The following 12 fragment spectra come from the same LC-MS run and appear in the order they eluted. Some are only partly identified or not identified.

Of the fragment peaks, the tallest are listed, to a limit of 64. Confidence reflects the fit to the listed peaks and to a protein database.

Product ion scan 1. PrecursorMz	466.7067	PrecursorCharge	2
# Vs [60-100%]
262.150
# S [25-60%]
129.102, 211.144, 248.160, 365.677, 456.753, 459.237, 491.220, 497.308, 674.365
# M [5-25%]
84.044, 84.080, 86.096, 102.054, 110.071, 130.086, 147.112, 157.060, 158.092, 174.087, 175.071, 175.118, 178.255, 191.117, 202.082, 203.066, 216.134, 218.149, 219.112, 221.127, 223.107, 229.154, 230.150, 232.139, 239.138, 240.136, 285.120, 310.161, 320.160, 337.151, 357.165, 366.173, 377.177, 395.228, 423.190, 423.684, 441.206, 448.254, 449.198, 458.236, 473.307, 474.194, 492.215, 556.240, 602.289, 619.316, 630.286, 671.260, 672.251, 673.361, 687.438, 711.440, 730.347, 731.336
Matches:
1. SDE[Dehydrated]KNDSR - 0.90
Formula: C35H57N13O17; Bond coverage: 7 of 7
Matched peaks:
imm(K-17): 84.080
y1-17: 158.092
a2: 175.071
y1: 175.118
b2: 203.066
y2: 262.150
y5(2+): 310.161
y6-17(2+): 357.165
y6(2+): 365.677
y3: 377.177
y7(2+): 423.190
y4-17: 474.194
y4: 491.220
b5: 556.240
y5-17: 602.289
y5: 619.316
b6: 671.260
y6: 730.347

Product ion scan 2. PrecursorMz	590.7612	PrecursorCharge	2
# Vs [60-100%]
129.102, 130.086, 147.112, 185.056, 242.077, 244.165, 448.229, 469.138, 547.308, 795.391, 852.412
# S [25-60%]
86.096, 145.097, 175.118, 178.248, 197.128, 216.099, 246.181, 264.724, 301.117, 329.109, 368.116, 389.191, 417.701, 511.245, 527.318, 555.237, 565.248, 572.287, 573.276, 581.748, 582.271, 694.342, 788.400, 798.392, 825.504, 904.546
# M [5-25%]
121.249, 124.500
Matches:
1. SN[Ammonia-loss]GSGTM[Oxidation]SDVVK - 0.75
Matched peaks:
y1-18: 129.102
y1-17: 130.086
y1: 147.112
b2: 185.056
b3: 242.077
y2: 246.181
b4: 329.109
b5-18: 368.116
y7-18(2+): 389.191
y8-18(2+): 417.701
y5: 547.308
y6: 694.342
y7: 795.391
y8: 852.412

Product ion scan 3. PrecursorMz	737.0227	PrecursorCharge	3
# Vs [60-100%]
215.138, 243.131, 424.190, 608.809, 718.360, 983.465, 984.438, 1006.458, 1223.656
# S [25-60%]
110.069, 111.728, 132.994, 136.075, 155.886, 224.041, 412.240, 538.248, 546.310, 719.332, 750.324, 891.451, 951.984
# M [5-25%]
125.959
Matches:
1. IEPPAM[Oxidation]HAEPLDTDESAVAAK picked at isotope +1 - 0.60
Matched peaks:
imm(H): 110.069
a2: 215.138
b2: 243.131
y12(2+): 608.809
y9: 891.451
y19(2+): 983.465
y10: 1006.458

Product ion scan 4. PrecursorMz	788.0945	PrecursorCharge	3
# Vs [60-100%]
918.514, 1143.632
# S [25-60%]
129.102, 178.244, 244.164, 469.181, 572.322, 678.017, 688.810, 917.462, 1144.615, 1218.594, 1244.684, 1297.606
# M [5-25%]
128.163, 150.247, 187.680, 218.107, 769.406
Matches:
1. YSKPDGGIVVTTPQSVATADVKK picked at isotope +1 - 0.60
Matched peaks:
y1-18: 129.102
y11(2+): 572.322
b9: 917.462
y9: 918.514
y11: 1143.632
y12: 1244.684

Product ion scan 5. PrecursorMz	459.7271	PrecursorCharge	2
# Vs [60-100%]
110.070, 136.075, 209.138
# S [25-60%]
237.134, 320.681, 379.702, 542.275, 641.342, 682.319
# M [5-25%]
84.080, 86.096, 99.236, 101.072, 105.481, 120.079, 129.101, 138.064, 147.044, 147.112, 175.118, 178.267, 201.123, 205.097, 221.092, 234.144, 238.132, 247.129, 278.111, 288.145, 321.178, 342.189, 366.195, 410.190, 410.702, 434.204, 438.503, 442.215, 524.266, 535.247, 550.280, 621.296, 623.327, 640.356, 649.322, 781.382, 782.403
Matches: no reliable match

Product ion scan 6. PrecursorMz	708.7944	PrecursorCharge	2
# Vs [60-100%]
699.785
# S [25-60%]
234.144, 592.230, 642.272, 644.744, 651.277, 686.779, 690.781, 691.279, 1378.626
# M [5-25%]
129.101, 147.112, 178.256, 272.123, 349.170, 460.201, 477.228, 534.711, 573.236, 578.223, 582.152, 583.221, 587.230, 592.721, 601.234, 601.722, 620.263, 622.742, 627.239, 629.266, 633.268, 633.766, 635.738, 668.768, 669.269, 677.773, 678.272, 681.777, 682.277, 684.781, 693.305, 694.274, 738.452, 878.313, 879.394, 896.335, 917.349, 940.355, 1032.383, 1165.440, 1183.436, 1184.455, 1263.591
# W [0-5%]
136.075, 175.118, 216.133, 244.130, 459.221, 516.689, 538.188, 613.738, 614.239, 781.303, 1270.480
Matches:
1. DGVLDSVTDQDSK, carrying a calcium ion in place of two protons (+37.947 Da) at an undetermined site - 0.90
Matched peaks:
y1-18: 129.101
y1: 147.112
y2-18: 216.133
y2: 234.144
a3: 244.130
b3: 272.123
y3: 349.170
y4-18: 459.221
y4-17: 460.201
y4: 477.228
y9(2+): 516.689
b5: 538.188
y10(2+): 573.236
y12-18(2+): 642.272
y12(2+): 651.277
y6: 693.305
precursor-18(2+): 699.785
y8: 879.394
b9: 940.355
y9: 1032.383
b11-18: 1165.440
b11: 1183.436
b12: 1270.480

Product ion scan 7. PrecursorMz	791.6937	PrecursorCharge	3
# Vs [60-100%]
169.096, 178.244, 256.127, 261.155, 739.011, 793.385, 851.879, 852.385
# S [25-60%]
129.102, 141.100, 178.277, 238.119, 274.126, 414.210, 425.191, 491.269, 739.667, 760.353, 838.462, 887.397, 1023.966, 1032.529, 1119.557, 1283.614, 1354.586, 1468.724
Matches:
1. GTPASWASM[Oxidation]N[Deamidated]AYSGHSFIMVNK - 0.70
Matched peaks:
y1-18: 129.102
PA-28 internal: 141.100
PA internal: 169.096
b3-18: 238.119
b3: 256.127
y2: 261.155
y4: 491.269
y15(2+): 851.879
y15(2+) isotope: 852.385
y16(2+): 887.397
y18(2+): 1023.966
y9: 1032.529
y10: 1119.557

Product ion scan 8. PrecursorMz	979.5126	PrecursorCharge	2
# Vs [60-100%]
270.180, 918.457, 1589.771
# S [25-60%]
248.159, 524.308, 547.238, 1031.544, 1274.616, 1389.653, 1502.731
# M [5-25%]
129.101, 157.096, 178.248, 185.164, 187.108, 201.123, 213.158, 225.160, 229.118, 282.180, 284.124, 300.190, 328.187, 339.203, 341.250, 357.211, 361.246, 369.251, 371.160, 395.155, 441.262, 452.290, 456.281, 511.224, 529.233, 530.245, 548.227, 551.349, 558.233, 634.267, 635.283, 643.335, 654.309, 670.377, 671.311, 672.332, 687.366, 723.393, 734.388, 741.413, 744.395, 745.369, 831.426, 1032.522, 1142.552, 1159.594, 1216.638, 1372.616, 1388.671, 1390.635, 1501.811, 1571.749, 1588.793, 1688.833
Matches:
1. GVLVSLN[Deamidated]DQISSGYYITK - 0.99
Formula: C88H140N20O30; Bond coverage: 15 of 17
Matched peaks:
a2: 129.101
b2: 157.096
VL-28 internal: 185.164
VS internal: 187.108
SL internal: 201.123
VL internal: 213.158
LN[Deamidated] internal: 229.118
y2: 248.159
b3: 270.180
LVS-18 internal: 282.180
LVS internal: 300.190
y3: 361.246
b4: 369.251
SSGY internal: 395.155
b5: 456.281
y4: 524.308
b6-18: 551.349
y5: 687.366
y6: 744.395
y7: 831.426
y8: 918.457
y9: 1031.544
y10-17: 1142.552
y10: 1159.594
y11: 1274.616
y12-17: 1372.616
y12: 1389.653
y13: 1502.731
y14-18: 1571.749
y14: 1589.771
y15: 1688.833

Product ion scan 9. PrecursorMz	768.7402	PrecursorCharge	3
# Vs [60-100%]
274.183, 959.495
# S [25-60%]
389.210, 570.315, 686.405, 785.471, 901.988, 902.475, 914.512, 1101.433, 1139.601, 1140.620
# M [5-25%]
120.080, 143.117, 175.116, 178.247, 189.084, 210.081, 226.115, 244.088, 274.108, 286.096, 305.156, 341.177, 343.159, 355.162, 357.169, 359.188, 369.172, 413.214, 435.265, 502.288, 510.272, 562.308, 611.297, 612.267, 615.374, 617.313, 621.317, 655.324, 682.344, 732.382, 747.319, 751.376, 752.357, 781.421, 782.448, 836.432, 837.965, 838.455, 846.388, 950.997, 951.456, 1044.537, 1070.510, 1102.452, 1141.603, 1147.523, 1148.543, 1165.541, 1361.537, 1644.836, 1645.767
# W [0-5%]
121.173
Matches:
1. ESGIDGALVVTTPQEVALLDVR plus a sodium ion in place of a proton (+21.982 Da), site not determined - 0.40
Matched peaks:
y1: 175.116
a2: 189.084
DGA internal: 244.088
y2: 274.183
GIDG internal: 343.159
b4-18: 369.172
y3: 389.210
y4: 502.288
y5: 615.374
y12(2+): 682.344
y6: 686.405
y14(2+): 781.421
y7: 785.471
y15(2+): 837.965
y17(2+): 901.988
y18-17(2+): 950.997
y18(2+): 959.495

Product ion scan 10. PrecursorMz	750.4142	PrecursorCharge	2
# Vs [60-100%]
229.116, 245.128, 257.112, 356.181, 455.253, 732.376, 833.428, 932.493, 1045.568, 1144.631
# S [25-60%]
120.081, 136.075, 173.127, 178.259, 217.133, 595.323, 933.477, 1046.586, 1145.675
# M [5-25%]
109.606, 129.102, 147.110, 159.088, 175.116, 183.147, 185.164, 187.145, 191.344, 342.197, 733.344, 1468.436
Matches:
1. [Acetyl]-DVVVLVTHGIYSR - 0.70
Matched peaks:
imm(Y): 136.075
y1: 175.116
a2: 229.116
y2-17: 245.128
b2: 257.112
b3: 356.181
b4: 455.253
y5: 595.323
y6: 732.376
y7: 833.428
y8: 932.493
y9: 1045.568
y10: 1144.631

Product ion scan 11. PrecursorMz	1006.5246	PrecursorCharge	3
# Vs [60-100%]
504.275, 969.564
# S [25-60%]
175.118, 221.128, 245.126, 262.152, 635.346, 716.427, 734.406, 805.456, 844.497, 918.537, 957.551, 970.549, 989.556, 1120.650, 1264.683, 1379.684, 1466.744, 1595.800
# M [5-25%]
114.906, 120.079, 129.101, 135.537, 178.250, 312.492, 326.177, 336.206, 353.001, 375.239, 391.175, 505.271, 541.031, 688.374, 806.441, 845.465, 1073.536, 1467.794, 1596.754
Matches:
1. VVHAVEVALATFNAESN[Deamidated]GSYLQLVEISR - 0.40
Matched peaks:
imm(F): 120.079
y1: 175.118
y2-17: 245.126
y2: 262.152
b3: 336.206
y3: 375.239
y4: 504.275
b6: 635.346
y6: 716.427
b7: 734.406
b8: 805.456
y7: 844.497
b9: 918.537
y9: 1120.650
y11: 1264.683
y13: 1466.744
y14: 1595.800

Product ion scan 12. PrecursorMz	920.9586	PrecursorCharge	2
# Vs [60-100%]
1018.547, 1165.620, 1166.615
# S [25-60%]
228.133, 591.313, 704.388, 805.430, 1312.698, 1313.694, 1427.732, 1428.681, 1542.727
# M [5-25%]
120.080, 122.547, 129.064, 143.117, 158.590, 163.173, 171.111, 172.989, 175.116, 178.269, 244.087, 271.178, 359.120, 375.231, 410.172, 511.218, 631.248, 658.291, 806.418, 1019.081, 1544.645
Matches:
1. GLGAN[Deamidated]DFFVNTISELSR - 0.30
Matched peaks:
imm(F): 120.080
GA internal: 129.064
a2: 143.117
b2: 171.111
y1: 175.116
b3: 228.133
GAN[Deamidated]D internal: 359.120
y3: 375.231
b6-18: 511.218
y5: 591.313
b7-18: 658.291
y6: 704.388
y7: 805.430
y9: 1018.547
y10: 1165.620
y10 isotope: 1166.615
y11: 1312.698
y11 isotope: 1313.694
y12: 1427.732
y13: 1542.727

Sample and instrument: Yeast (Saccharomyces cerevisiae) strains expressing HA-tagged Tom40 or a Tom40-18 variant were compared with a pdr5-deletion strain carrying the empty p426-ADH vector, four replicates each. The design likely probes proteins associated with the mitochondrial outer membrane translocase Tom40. Sample conditions: organism: Saccharomyces cerevisiae. The protein sample was treated with trypsin for digestion. Ion dissociation was performed by HCD.